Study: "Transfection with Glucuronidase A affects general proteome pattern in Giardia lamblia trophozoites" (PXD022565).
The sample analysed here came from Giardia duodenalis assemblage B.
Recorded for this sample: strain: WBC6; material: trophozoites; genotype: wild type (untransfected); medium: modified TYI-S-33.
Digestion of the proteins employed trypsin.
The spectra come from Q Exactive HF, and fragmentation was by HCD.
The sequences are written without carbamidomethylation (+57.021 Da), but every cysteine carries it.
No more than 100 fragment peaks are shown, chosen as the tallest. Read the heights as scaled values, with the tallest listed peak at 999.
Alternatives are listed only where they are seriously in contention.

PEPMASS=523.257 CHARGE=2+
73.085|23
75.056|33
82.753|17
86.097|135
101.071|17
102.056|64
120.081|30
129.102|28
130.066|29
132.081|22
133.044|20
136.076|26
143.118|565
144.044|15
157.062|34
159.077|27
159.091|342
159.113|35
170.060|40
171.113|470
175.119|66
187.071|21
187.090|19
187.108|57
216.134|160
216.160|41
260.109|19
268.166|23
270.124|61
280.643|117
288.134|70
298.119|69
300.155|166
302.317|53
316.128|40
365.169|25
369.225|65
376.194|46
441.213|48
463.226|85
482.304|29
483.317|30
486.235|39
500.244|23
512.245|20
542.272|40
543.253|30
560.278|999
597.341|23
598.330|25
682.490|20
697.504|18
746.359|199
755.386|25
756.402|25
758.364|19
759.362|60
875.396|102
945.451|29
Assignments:
- 175.12: y1 +R
- 376.19: y4 +GGS
- 463.23: y5 +S
- 560.28: y6 +P
- 280.64: y6++
- 746.36: y7 +W
- 875.40: y8 +E
- 171.11: b2 +GI
- 300.16: b3 +E
- 486.24: b4 +W
- 542.27: y6-H2O
- 543.25: y6-NH3
- 365.17: y7-NH3++
- 143.12: a2
- 288.13: internal EW-CO
- 298.12: internal EW-H2O
- 316.13: internal EW
- 86.10: imm(L/I)
- 102.06: imm(E)
- 159.09: imm(W)
Proposed peptide: GIEWPSGGSR (prob. 0.99)
Modifications: none | Molecular formula: C45H68N14O15 | Explained intensity: 74% | Backbone bonds with an ion: 6 of 9 | Residues the ladder does not order: G1-I2, G7-S9